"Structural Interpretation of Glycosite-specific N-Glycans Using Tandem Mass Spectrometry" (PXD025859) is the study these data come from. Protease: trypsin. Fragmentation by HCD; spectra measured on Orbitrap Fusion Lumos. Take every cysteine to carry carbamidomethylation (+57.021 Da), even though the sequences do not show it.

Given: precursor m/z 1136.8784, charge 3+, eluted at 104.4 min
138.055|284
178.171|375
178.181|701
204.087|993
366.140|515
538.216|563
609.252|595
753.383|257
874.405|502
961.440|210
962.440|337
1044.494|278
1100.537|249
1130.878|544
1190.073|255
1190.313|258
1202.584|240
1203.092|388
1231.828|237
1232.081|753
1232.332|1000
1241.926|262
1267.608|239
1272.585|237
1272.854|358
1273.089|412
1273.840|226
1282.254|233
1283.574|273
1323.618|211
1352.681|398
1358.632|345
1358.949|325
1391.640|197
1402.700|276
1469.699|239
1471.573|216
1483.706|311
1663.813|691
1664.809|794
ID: LSDQCTGLQ(+0.98)GFLVFHSFGGGTGSGFTSLLMER with an M+1 precursor
Confidence: 35%
Other contenders: LSDQ(+0.98)CTGLQGFLVFHSFGGGTGSGFTSLLMER with an M+1 precursor (confidence 5%)
Observed mass: 3407.613 Da (M+1 peak)
Matched peaks, assuming the first: b17-NH3++ = 961.440, y21++ = 1100.537, precursor-NH3+++ = 1130.878, y23++ = 1202.584, y23++ M+1 = 1203.092, y27++ = 1402.700, y15+ = 1469.699